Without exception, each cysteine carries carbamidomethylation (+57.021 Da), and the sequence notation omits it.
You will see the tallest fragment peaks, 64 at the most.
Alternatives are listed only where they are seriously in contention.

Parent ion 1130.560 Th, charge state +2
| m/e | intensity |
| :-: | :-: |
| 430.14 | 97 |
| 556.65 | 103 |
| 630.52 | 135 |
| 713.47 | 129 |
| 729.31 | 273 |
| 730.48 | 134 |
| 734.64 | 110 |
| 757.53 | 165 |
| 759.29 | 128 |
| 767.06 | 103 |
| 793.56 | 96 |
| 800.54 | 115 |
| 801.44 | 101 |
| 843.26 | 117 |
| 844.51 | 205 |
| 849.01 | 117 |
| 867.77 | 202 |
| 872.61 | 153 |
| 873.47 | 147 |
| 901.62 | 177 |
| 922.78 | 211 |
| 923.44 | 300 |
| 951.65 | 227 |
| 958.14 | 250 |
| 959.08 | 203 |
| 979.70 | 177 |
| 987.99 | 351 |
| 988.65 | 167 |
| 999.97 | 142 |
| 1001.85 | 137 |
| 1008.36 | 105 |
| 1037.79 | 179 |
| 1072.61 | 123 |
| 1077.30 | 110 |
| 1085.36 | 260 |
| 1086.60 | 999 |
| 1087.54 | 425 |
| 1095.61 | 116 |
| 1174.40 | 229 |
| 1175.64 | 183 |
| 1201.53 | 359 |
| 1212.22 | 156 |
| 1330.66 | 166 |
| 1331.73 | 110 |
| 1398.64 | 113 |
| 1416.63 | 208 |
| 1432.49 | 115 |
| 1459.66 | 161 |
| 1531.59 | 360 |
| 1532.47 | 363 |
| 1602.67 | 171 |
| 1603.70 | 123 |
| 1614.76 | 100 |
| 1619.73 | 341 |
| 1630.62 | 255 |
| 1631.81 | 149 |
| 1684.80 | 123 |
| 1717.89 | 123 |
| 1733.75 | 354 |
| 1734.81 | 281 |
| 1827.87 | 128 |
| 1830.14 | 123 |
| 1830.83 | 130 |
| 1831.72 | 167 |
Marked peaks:
430.14: y4
729.31: y7
844.51: y8
1086.60: y10
1201.53: y11
1330.66: y12
1459.66: y13
1619.73: y14
1733.75: y15
987.99: y17++
1174.40: b10
1416.63: b12
1531.59: b13
1630.62: b14
1830.83: b16
1398.64: b12-H2O
1602.67: y14-NH3 or a14
1087.54: y10 13C
1331.73: y12 13C
1532.47: b13 13C
1631.81: b14 13C
1734.81: y15 13C
1831.72: b16 13C
Peptide candidates:
1) VSVLQNCEEDKNDVAEALVK, 0.99
Calculated mass: 2259.1053 Da | Backbone bonds with an ion: 11 of 19 | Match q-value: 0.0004 | Species: Bacillus subtilis | Neutral mass: 2259.105 Da | Order not fixed by the main ion series: V1-V3, L4-Q5, K11-N12, A15-E16, A17-K20

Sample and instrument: This sample is of Bacillus subtilis subsp. subtilis str. 168 origin. Enzyme used for proteolysis: trypsin. Data acquired on Q Exactive Plus. Fragment m/z values are accurate only to about 0.5.